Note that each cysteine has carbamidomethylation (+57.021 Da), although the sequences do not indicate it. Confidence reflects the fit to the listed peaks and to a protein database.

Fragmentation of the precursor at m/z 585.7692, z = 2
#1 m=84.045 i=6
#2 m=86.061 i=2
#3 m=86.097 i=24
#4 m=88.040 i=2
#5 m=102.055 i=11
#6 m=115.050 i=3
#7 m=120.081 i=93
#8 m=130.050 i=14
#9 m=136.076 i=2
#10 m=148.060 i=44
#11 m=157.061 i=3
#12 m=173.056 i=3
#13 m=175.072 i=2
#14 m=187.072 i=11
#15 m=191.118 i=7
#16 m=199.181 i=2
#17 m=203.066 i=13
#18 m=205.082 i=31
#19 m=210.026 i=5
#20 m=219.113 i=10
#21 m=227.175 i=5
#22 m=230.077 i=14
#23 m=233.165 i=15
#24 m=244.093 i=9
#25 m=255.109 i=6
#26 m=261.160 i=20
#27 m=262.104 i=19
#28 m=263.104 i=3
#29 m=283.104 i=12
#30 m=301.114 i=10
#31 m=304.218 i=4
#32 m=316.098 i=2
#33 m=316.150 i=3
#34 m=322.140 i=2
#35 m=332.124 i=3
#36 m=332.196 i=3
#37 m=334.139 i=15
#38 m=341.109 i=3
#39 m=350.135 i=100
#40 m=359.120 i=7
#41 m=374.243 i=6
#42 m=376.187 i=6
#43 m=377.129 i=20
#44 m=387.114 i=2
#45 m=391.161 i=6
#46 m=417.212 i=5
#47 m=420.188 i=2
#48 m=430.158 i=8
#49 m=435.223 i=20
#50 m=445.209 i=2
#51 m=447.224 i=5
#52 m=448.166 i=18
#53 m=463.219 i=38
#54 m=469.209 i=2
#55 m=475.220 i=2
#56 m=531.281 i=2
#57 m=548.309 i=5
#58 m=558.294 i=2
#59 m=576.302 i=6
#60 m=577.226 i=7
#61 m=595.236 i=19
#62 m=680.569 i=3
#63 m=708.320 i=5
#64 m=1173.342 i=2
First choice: SDFIIFADGGE (confidence 0.99)
Chemical formula: C53H75N11O19
Matched intensity: 92%
Cleavages seen: 9 of 10
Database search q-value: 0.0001
From protein: Slr0333 protein (slr0333, Q55541)
Residues: 96-106
Precursor neutral mass: 1169.524 Da
Annotated peaks: 84.05 is immonium E-18 | 86.10 is immonium L/I | 88.04 is immonium D | 102.06 is immonium E | 115.05 is GG internal | 120.08 is immonium F | 130.05 is y1-18 | 148.06 is y1 | 173.06 is DG internal | 175.07 is a2 | 187.07 is y2-18 | 191.12 is FA-28 internal | 199.18 is II-28 internal | 203.07 is b2 | 205.08 is y2 | 219.11 is FA internal | 227.18 is II internal | 230.08 is DGG internal | 233.17 is FI-28 internal | 244.09 is y3-18 | 261.16 is FI internal | 262.10 is y3 | 263.10 is DF internal | 301.11 is ADGG internal | 322.14 is a3 | 332.12 is b3-18 | 332.20 is IFA internal | 334.14 is FAD internal | 350.14 is b3 | 359.12 is y4-18 | 374.24 is FII internal | 376.19 is DFI internal | 377.13 is y4 | 391.16 is FADG internal | 430.16 is y5-18 | 435.22 is a4 | 445.21 is b4-18 | 447.22 is IFAD internal | 448.17 is y5 | 463.22 is b4 | 548.31 is a5 | 558.29 is b5-18 | 576.30 is b5 | 577.23 is y6-18 | 595.24 is y6 | 708.32 is y7

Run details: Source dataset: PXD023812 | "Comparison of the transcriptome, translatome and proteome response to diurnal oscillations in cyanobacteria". organism=Synechocystis sp. PCC 6803 substr. GT-I. The sample: strain: PCC 6803 substrain GT-I; material: cells; medium: BG-11; setting: turbidostat photobioreactor, artificial day-night light regime, 7% CO2. Digestion of the proteins employed trypsin. Spectra were acquired by HCD fragmentation; the instrument was Q Exactive HF.